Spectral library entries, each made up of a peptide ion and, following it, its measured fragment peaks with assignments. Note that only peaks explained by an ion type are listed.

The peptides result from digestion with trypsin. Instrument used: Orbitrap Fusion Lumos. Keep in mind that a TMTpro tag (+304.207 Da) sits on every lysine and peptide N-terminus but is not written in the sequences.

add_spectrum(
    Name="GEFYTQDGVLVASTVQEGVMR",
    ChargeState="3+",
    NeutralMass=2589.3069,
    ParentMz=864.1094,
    productMz=np.array([136.076, 306.158, 345.140, 402.162, 462.247, 491.281, 573.275, 638.346, 719.352, 801.410, 818.417, 902.464, 919.467, 1006.497, 1077.537, 1145.541, 1176.604, 1202.564, 1289.686, 1301.641]),
    height=np.array([144, 170, 203, 124, 196, 236, 162, 664, 225, 999, 312, 300, 330, 783, 857, 176, 440, 539, 410, 293]),
    ann=["Y immonium", "y2", "TQD internal", "TQDG internal", "y4", "b2", "y5-H2O", "b3", "y6", "b4", "y7", "b5", "y8", "y9", "y10", "b7", "y11", "b8", "y12", "b9"]
)
ID confidence: 99%

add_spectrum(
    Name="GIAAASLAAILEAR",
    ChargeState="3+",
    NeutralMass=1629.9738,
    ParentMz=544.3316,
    productMz=np.array([158.093, 175.119, 185.129, 229.130, 246.156, 254.150, 256.165, 272.160, 298.212, 314.171, 362.237, 375.198, 447.327, 471.255, 475.321, 488.282, 546.358, 589.399, 601.366, 617.395, 660.435, 672.404, 688.432, 743.441, 747.473, 757.453, 775.464, 856.522, 870.533, 943.557, 959.584, 1014.597, 1030.620]),
    height=np.array([39, 112, 47, 64, 352, 35, 83, 58, 35, 45, 55, 227, 54, 42, 314, 447, 962, 42, 534, 882, 28, 832, 401, 999, 34, 935, 541, 173, 32, 178, 19, 34, 18]),
    ann=["y1-NH3", "y1", "IA internal", "y2-NH3", "y2", "ASL-H2O internal", "IAA internal", "ASL internal", "AIL internal", "LEA internal", "b1", "y3", "a2", "y4-NH3", "b2", "y4", "b3", "a4", "y5", "b4", "a5", "y6", "b5", "y7", "a6", "b6-H2O", "b6", "y8", "b7-H2O", "y9", "b8", "y10", "b9"]
)
ID confidence: 99%

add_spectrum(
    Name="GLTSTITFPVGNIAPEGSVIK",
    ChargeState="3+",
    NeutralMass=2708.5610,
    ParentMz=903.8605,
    productMz=np.array([120.080, 197.128, 227.102, 254.150, 284.123, 285.155, 305.214, 368.192, 371.156, 451.319, 470.224, 475.319, 481.277, 517.313, 552.313, 552.831, 564.403, 576.366, 645.389, 663.398, 663.471, 746.434, 750.503, 764.446, 792.968, 807.525, 849.535, 859.522, 877.530, 936.567, 960.565, 978.577, 1015.611, 1033.617, 1097.651, 1104.654, 1107.634, 1125.646, 1492.817, 1676.937]),
    height=np.array([169, 79, 66, 71, 100, 79, 63, 359, 101, 662, 91, 93, 350, 326, 112, 97, 759, 186, 75, 173, 155, 150, 107, 375, 38, 298, 65, 146, 391, 110, 421, 460, 51, 999, 101, 394, 445, 372, 46, 53]),
    ann=["F immonium", "PV internal", "PE internal", "PVG internal", "PEG internal", "GNI internal", "tag ion", "PVGN internal", "PEGS internal", "y1", "PEGSV internal", "b2", "PVGNI internal", "y7++", "PVGNIA internal", "y8++", "y2", "b3", "b4-H2O", "b4", "y3", "b5-H2O", "y4", "b5", "y13++", "y5", "a6", "b6-H2O", "b6", "y6", "b7-H2O", "b7", "y7-H2O", "y7", "a8", "y8", "b8-H2O", "b8", "b12", "b14"]
)
ID confidence: 99%